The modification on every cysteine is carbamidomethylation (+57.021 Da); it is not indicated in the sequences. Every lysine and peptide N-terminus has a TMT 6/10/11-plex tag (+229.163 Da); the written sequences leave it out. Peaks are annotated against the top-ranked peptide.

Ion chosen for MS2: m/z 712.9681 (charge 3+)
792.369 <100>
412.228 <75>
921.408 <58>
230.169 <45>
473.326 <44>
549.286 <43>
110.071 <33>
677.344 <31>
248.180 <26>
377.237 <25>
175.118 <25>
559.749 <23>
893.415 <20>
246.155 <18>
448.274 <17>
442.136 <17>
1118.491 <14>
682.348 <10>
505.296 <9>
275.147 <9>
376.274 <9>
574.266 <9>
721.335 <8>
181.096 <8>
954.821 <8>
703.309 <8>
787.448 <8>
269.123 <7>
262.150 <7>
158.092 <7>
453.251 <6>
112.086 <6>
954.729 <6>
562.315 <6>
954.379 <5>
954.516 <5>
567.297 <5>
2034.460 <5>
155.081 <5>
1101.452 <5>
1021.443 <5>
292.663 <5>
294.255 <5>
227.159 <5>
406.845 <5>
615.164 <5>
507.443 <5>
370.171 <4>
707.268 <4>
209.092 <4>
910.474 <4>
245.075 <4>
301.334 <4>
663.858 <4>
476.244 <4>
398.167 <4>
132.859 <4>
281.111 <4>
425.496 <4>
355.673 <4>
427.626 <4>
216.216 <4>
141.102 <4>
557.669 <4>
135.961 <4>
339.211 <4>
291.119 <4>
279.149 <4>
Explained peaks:
175.118: y1+ +R
246.155: y2+ +A
377.237: b1+ +F
448.274: b2+ +A
505.296: b3+ +G
562.315: b4+ +G
677.344: b5+ +D
792.369: b6+ +D
921.408: b7+ +E
158.092: y1-NH3+
412.228: y4-H3PO4+
549.286: y5-H3PO4+
275.147: y5-H3PO4++
721.335: y7-H3PO4+
1021.443: y10-H3PO4+
1118.491: y11-H3PO4+
559.749: y11-H3PO4++
893.415: a7+
155.081: internal PG
245.075: internal DE
269.123: internal PGN
398.167: internal EPGN
110.071: imm H
112.086: imm R-NH3
230.169: whole tag
Leading candidate: FAGGDDEPGNEGDHPS(ph)AR
Assignment confidence: firm, 99%
Mods: phosphorylation on S16 | Calculated monoisotopic mass: 2135.8748 Da | Bond coverage: 9 of 17 | Source protein: Ion transport domain-containing protein (CHLRE_10g444850v5, A0A2K3DAR0) | Protein positions: 1293-1310 | Residues whose order the peaks leave open: P8-S16

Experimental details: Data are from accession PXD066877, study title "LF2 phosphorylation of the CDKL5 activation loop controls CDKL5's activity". Origin (species): Chlamydomonas reinhardtii. The proteins were cleaved with trypsin. Ion dissociation was performed by HCD.